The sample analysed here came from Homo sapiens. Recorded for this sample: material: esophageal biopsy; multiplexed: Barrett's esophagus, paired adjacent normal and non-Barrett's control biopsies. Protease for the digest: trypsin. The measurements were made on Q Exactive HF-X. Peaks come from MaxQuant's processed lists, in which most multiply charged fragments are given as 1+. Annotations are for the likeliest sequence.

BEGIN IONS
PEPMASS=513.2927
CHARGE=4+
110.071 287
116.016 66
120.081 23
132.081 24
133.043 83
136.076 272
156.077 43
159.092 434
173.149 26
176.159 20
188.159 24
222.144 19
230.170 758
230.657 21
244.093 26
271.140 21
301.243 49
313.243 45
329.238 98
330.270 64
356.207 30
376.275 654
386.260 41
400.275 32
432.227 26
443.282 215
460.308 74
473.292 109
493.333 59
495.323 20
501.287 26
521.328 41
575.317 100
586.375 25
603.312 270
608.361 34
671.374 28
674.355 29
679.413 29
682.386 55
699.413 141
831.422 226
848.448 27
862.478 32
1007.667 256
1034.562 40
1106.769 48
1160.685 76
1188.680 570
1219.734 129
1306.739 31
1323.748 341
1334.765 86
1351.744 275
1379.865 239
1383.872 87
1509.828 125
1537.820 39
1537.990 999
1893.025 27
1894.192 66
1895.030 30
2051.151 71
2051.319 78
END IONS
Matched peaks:
376.275,y1
699.413,y3
862.478,y4
1219.734,y5
1334.765,y6
329.238,b1
443.282,b2
603.312,b3
831.422,b5
1188.680,b6
1351.744,b7
1537.820,b8
495.323,y2-18
682.386,y3-17
301.243,a1
575.317,a3
1160.685,a6
1323.748,a7
1509.828,a8
473.292,DK(+229.16) internal
493.333,K(+229.16)Y-28 internal
521.328,K(+229.16)Y internal
586.375,LDK(+229.16) internal
110.071,Imm-H
133.043,Imm-C(cam)
136.076,Imm-Y
159.092,Imm-W
230.170,cleaved tag
Rank 1: (+229.16)-VNC(+57.02)LDK(+229.16)YWHK(+229.16)
Match confidence: confident, 99%
Modifications: a TMT 6/10/11-plex tag on the N-terminus, carbamidomethylation on C3, a TMT 6/10/11-plex tag on K6 and a TMT 6/10/11-plex tag on K10
Formula: C86[13C]12H151N20[15N]3O22S
Monoisotopic mass: 2049.1438 Da
Precursor error: -1.0 ppm
Matched intensity: 67%
Bonds covered: 9 of 9
Neutral mass: 2049.142 Da